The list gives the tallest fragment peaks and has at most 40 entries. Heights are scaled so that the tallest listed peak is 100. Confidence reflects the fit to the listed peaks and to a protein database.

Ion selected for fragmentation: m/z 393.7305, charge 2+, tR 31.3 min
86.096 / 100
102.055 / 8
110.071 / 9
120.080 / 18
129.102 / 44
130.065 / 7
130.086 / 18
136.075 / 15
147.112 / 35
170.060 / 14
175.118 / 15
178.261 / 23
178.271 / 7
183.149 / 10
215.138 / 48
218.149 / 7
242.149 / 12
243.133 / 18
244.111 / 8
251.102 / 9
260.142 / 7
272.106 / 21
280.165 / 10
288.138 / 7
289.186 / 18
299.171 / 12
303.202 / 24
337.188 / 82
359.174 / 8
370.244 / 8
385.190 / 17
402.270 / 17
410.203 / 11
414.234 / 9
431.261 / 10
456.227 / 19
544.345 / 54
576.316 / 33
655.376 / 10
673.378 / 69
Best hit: LPC[Propionamide]IAAK (90%)
PTMs: propionamide on C3
Precursor error: -0.6 ppm
Cleavages seen: 6 of 6
From protein: Citrate synthase (CS, A0A2I3LP12)
Location: 209-215
Fragment annotation:
  147.112 y1
  218.149 y2
  289.186 y3
  402.270 y4
  576.316 y5
  337.188 y6²⁺
  385.190 b3
  129.102 y1-H2O
  130.086 y1-NH3
  183.149 a2
  244.111 internal PC[Propionamide]-CO
  260.142 internal C[Propionamide]I-CO
  272.106 internal PC[Propionamide]
  288.138 internal C[Propionamide]I
  359.174 internal C[Propionamide]IA
  456.227 internal PC[Propionamide]IA
  86.096 immonium L/I

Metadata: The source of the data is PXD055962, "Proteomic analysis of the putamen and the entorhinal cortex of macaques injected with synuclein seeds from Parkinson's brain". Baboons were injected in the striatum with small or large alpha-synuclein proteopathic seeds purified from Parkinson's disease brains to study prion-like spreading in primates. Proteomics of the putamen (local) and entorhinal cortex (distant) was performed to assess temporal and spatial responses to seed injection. The sample: organism: Papio (baboon). The enzyme used for digestion was trypsin. The mass spectrometer used was Orbitrap Fusion Lumos, with HCD as the fragmentation method.